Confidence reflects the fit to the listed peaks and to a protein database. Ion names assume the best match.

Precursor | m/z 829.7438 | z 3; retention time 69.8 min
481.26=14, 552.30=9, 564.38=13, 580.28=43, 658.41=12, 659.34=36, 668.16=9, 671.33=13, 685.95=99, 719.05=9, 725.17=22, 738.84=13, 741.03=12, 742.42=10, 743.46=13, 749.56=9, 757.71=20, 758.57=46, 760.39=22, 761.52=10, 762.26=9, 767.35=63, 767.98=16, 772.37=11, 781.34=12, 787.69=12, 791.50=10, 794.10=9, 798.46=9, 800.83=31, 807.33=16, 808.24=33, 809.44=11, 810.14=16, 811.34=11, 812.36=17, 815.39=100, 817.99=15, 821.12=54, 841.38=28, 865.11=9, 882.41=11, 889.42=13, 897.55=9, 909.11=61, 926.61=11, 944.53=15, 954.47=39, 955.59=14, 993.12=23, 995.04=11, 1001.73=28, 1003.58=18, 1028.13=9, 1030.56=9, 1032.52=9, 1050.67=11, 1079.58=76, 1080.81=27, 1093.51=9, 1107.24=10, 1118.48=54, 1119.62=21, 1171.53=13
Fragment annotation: 659.34 y6, 671.33 b6, 719.05 y13²⁺, 742.42 b7 or y7-H2O, 749.56 b14²⁺, 760.39 y7, 761.52 y7 iso1, 767.35 y14²⁺, 841.38 b8, 889.42 y8, 909.11 y17²⁺, 954.47 b9, 955.59 b9 iso1
Top candidate: AQDVAWAVLPFANNTETPMANAR
Probability correct: 0.90
Molecular formula: C109H167N31O34S
Error: +3.3 ppm
Protein: Penicillin-binding protein activator LpoB (BAE27_14900, A0A1E7YWK0)
Location: 33-55
Taxon: Acidithiobacillus caldus
Precursor neutral mass: 2486.210 Da

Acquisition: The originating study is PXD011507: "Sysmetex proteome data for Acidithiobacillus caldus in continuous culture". Derived from Acidithiobacillus caldus. Experimental condition: strain: DSM 8584; genome: GCF_000175575.2; setting: axenic continuous culture, 38 °C; medium: Mackintosh basal salt medium with 5 mM potassium tetrathionate, pH 2.0. Enzyme used for proteolysis: trypsin. The peptide ions were fragmented by CID; the mass spectrometer was LTQ Orbitrap Elite. MS2 resolution: low (0.5 m/z tolerance).